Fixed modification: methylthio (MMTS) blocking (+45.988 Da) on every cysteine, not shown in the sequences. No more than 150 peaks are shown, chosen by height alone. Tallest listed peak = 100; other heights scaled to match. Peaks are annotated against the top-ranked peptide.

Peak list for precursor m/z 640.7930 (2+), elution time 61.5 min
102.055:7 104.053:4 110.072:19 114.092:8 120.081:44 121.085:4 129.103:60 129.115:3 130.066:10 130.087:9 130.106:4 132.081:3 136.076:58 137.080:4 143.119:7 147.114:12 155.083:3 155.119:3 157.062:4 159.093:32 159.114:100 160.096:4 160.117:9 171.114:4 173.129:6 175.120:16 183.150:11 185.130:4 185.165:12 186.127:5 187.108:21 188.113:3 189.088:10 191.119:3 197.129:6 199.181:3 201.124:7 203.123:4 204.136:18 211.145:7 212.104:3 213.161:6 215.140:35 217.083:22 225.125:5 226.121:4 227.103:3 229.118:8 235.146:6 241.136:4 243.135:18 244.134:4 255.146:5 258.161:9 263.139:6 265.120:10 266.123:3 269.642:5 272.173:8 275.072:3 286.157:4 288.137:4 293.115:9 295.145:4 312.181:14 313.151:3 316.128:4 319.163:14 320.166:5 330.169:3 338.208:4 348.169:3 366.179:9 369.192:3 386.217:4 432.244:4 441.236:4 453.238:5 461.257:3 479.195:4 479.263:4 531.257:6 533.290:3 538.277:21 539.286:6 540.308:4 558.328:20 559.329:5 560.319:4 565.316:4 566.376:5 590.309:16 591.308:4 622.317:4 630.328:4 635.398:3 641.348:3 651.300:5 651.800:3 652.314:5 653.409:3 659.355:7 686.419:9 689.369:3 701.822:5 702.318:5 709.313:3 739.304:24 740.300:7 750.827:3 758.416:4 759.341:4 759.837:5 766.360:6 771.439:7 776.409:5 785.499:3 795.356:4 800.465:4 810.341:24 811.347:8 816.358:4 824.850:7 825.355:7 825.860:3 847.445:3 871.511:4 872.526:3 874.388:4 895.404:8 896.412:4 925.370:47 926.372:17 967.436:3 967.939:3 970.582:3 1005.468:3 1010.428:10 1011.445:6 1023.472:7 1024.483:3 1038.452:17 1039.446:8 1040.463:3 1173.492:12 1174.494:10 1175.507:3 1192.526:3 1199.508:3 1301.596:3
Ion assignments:
- 925.370: y8
- 120.081: immonium F
- 215.140: a2
- 810.341: y7
- 739.304: y6
- 243.135: b2
- 926.372: y8 13C
- 1038.452: y9
- 175.120: y1
- 590.309: y5
- 272.173: y2
- 811.347: y7 13C
- 102.055: a1
- 255.146: y2-NH3
- 225.125: b2-H2O
- 453.238: b4-H2O
- 386.217: y3
- 338.208: b3-H2O
- 591.308: y5 13C
- 121.085: immonium F 13C
- 533.290: y4
- 129.115: immonium R
- 369.192: y3-NH3
Candidate: ELIDACGFNPR (confidence 0.99)
Mods: only the fixed ones | Precursor error: +2.0 ppm | Backbone bonds with an ion: 9 of 10 | Protein: Serine--tRNA ligase, mitochondrial (DIA4, P38705) | Residues: 220-230 | Order not fixed by the main ion series: E1-L2
Likely co-fragmented peptide: VLKPGGTFAVYEWVMTDKYDENNPEHR (5+), giving b2 213.161, y2 312.181, y4 538.277, y5 652.314, y6 766.360, b8 800.465, b9 871.511, y7 895.404, b10 970.582, y8 1010.428, y9 1173.492, y10 1301.596

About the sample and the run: The sample is from Saccharomyces cerevisiae. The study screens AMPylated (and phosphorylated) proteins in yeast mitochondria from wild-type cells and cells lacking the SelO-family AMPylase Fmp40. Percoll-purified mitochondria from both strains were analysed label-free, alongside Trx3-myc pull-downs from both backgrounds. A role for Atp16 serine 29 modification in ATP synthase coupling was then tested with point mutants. Recorded for this sample: material: mitochondria; method: Orbitrap Exploris 480, DDA positive mode. Digested with trypsin.